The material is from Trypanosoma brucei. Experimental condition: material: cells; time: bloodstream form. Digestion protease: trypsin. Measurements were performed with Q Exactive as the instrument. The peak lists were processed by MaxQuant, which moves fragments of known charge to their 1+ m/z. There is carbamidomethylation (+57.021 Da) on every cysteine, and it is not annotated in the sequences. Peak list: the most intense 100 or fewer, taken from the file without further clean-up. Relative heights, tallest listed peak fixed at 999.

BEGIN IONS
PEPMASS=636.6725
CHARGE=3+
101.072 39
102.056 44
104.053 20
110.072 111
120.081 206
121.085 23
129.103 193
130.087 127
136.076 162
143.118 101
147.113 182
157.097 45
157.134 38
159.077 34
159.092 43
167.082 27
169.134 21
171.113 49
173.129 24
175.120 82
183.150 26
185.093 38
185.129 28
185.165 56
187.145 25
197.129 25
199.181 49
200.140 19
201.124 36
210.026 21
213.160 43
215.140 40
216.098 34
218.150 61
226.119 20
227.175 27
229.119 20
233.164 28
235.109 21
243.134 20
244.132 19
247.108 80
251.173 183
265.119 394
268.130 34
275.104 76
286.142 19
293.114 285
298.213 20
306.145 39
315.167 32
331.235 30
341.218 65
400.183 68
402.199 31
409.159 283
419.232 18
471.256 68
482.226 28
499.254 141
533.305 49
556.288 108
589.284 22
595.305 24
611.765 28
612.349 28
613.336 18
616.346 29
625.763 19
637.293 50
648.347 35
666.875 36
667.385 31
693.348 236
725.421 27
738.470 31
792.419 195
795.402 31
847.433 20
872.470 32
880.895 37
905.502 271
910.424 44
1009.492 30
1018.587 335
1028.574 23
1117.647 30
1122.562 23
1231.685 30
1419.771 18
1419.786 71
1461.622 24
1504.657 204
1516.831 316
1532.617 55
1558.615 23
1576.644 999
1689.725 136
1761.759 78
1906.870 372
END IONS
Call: EYVPSTNVILVHSFFR (confidence 99%)
PTMs: none; Formula: C90H134N22O24; Calculated mass: 1906.9941 Da; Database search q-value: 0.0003; From protein: Dynein heavy chain, putative (Tb11.01.0390, Q384K3); Taxon: Trypanosoma brucei; Measured neutral mass: 1906.996 Da; Residues whose order the peaks leave open: E1-Y2, S13-F15
Ion assignments:
102.056  a1
110.072  immonium H
120.081  immonium F
121.085  immonium F M+1
136.076  immonium Y
175.120  y1
265.119  a2
268.130  internal PST-H2O
275.104  b2-H2O
286.142  internal PST
293.114  b2
315.167  internal TNV
400.183  internal PSTN
402.199  internal STNV
499.254  internal PSTNV
556.288  y4
616.346  y10++
666.875  y11++
693.348  y5
792.419  y6
905.502  y7
1018.587  y8
1117.647  y9
1231.685  y10
1419.771  y12
1516.831  y13